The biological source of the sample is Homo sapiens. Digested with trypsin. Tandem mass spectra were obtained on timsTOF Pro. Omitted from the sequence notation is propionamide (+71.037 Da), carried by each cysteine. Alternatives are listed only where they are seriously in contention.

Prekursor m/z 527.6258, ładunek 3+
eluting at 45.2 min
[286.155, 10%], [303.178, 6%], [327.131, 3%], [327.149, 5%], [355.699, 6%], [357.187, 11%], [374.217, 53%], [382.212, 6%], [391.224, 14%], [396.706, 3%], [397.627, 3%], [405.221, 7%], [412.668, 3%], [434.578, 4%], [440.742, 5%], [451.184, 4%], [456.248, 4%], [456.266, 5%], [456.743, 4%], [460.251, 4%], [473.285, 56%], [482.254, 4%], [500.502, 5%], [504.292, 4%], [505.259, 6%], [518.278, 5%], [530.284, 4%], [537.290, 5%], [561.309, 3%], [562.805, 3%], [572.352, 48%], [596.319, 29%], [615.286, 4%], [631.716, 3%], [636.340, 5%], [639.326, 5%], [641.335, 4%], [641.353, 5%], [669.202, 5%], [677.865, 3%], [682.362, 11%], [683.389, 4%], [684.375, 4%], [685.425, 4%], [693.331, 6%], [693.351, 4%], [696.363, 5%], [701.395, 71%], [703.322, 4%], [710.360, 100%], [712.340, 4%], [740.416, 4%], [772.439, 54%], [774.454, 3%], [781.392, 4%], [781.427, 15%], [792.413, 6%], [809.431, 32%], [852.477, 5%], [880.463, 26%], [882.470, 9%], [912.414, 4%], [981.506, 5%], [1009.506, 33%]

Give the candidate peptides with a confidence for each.
1) AGVRPDNVAEVVAGAR, 99%

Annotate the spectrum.
m/z 286.155: y3-NH3
m/z 303.178: y3
m/z 327.131: int(PDN)
m/z 357.187: y4-NH3
m/z 374.217: y4
m/z 396.706: b8-NH3(2+)
m/z 405.221: b8(2+)
m/z 440.742: b9(2+)
m/z 456.248: y5-NH3
m/z 473.285: y5
m/z 505.259: b10(2+)
m/z 572.352: y6
m/z 596.319: b6
m/z 682.362: a7
m/z 683.389: y7-H2O
m/z 684.375: y7-NH3
m/z 693.331: b7-NH3
m/z 701.395: y7
m/z 710.360: b7
m/z 772.439: y8
m/z 792.413: b8-NH3
m/z 809.431: b8
m/z 852.477: a9
m/z 880.463: b9
m/z 1009.506: b10